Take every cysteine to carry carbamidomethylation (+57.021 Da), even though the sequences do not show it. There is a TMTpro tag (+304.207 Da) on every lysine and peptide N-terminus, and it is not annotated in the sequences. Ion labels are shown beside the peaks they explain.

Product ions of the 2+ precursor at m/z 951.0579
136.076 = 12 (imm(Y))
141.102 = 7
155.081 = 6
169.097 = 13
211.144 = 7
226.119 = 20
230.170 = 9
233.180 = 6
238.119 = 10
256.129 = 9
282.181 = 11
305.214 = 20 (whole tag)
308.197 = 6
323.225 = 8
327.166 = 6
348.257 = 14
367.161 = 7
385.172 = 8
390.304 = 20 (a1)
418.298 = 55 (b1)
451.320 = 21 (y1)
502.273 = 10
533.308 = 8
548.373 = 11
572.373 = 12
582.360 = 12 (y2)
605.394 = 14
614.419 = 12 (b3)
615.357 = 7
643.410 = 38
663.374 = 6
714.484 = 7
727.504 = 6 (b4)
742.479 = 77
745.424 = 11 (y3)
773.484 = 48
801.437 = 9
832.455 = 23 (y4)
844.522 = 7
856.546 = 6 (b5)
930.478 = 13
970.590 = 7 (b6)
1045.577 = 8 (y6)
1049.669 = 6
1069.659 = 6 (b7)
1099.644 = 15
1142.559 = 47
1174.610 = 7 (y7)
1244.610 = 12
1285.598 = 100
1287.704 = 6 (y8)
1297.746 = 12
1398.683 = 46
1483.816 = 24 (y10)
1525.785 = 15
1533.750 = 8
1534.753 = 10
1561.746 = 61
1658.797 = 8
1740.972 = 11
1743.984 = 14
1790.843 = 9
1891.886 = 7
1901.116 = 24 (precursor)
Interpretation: LPVLENVSYMK, probability 99%
Calculated monoisotopic mass: 1900.0989 Da | Intensity explained: 26% | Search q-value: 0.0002 | Taxon: Rattus norvegicus
Another precursor seems to contribute: RSDSYQEDIYPMTPGTEPALTPDEWLGGVNR, charge 4, m/z 950.46; its peaks: 502.27 y5 | 615.36 y6 | 663.37 b3 | 801.44 y7 | 930.48 y8 | 1142.56 y10 | 1285.60 b8 | 1398.68 b9 | 1561.75 b10 | 1658.80 b11

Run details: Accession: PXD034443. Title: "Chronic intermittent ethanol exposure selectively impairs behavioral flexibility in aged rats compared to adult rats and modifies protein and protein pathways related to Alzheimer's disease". Taxon: Rattus norvegicus. Conditions of this sample: material: hippocampus; time: aged (70 weeks old at start); tmt mix: ethanol gavage and water gavage rats; fraction: 16. The digesting enzyme was trypsin. MS instrument: Q Exactive HF.